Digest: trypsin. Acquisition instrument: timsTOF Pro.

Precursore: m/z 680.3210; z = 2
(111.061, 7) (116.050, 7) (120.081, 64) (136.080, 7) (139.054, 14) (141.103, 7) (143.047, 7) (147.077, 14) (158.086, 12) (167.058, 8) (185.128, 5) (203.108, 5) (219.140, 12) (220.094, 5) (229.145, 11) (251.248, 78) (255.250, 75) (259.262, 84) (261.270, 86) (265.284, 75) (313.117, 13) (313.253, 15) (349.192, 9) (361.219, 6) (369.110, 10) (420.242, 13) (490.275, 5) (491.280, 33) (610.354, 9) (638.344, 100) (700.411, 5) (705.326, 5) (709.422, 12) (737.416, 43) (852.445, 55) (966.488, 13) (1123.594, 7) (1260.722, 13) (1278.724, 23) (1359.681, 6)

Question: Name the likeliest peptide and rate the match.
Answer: (tmtpro)-DAFVDNSSSN, 0.99

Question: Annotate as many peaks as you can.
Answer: {"y2": 220.094, "b1": 420.242, "b2": 491.280, "b3": 638.344, "b4": 737.416, "b5": 852.445, "b6": 966.488, "a3": 610.354, "a4": 709.422, "immonium F": 120.081}

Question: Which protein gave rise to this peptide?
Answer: Ataxin-2 isoform X3 (Atxn2, A0A9J7FYN4), residues 807 to 816 (shared; other genes: 3).

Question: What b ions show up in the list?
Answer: b1, b2, b3, b4, b5 and b6.

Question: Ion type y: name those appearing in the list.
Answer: y2.